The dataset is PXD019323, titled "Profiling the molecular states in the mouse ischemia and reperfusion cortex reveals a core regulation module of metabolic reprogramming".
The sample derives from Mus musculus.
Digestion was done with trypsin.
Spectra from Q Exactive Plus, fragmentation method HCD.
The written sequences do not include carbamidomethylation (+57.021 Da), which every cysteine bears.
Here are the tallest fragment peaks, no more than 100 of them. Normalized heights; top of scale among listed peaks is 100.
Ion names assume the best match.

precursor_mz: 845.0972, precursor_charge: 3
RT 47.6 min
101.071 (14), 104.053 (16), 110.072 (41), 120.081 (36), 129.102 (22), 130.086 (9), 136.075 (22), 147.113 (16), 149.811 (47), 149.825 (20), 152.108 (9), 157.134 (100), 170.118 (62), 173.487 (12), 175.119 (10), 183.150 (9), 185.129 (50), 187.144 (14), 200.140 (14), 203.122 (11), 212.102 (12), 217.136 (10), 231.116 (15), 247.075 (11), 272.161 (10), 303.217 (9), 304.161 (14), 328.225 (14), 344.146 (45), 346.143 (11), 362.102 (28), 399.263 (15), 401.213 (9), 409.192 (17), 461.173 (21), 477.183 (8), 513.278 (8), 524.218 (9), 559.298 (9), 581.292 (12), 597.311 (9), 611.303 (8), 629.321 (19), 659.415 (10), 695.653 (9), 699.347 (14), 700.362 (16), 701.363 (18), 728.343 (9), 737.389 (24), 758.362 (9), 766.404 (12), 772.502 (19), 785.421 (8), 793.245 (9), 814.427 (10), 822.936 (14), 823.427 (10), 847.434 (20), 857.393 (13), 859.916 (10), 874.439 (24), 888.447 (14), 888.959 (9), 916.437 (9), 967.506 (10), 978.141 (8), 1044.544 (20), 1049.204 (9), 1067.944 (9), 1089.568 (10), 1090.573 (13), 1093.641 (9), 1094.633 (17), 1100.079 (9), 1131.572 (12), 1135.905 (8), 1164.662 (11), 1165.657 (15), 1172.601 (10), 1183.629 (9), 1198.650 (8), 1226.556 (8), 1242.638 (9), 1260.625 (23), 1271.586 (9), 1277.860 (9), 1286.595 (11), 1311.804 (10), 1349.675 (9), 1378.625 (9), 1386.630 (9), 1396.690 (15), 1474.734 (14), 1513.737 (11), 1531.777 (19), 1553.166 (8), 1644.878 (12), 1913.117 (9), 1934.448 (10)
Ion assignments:
- imm(Q), 101.071
- imm(M), 104.053
- imm(H), 110.072
- imm(F), 120.081
- y(1)-H2O, 129.102
- y(1)-NH3, 130.086
- y(1), 147.113
- a(2), 157.134
- b(2), 185.129
- internal LDD, 344.146
- internal DMV, 346.143
- internal DDM, 362.102
- internal DDMV, 461.173
- internal DMVM, 477.183
- y(6), 737.389
- b(7), 758.362
- y(13)++, 766.404
- y(14)-NH3++, 814.427
- y(14)++, 822.936
- y(7), 874.439
- y(15)++, 888.447
- y(9), 1044.544
- y(10), 1131.572
- y(11), 1260.625
- y(12), 1474.734
- y(13)-H2O, 1513.737
- y(13), 1531.777
- y(14), 1644.878
Top candidate: AILDDMVMLGK[+86.0368]ESGLHSFEQVK
Estimated probability: 0.90
PTMs: hydroxyisobutyrylation on K11; Formula: C111H181N27O36S2; Explained intensity: 41%; Backbone bonds with an ion: 11 of 21; Protein match: Long-chain-fatty-acid--CoA ligase 6 (Acsl6, Q91WC3); Measured neutral mass: 2532.270 Da; Residues the ladder does not order: A1-I2, L3-V7, G14-L15, S17-V21